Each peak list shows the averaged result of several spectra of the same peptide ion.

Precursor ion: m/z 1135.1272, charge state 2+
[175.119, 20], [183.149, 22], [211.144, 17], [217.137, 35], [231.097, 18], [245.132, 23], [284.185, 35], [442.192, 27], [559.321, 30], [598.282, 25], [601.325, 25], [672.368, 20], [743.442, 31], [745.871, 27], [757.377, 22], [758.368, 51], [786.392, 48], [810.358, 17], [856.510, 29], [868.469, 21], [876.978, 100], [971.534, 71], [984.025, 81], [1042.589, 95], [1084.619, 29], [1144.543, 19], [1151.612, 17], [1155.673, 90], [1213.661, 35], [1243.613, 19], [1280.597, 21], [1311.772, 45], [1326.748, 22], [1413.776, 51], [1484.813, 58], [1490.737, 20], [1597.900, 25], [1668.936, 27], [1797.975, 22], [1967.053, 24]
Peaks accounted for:
175.119: y1
971.534: y9
1084.619: y10
1213.661: y11
1326.748: y12
1413.776: y13
1484.813: y14
1597.900: y15
1668.936: y16
1797.975: y17
231.097: b2
601.325: b5
Leading candidate: TELKEALASLELPEGMGLIVR (99%)
Chemical formula: C100H173N25O32S
Calculated mass: 2268.2399 Da
Share of listed intensity explained: 29%
Cleavages seen: 11 of 20
Protein match: Ribonuclease E (rne, P21513)
Protein positions: 149-169
Protein's organism: Escherichia coli
Order taken from the database: T1-E2, L3-K4, P13-V20

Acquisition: This one is from Escherichia coli. The peptide ions were fragmented by HCD.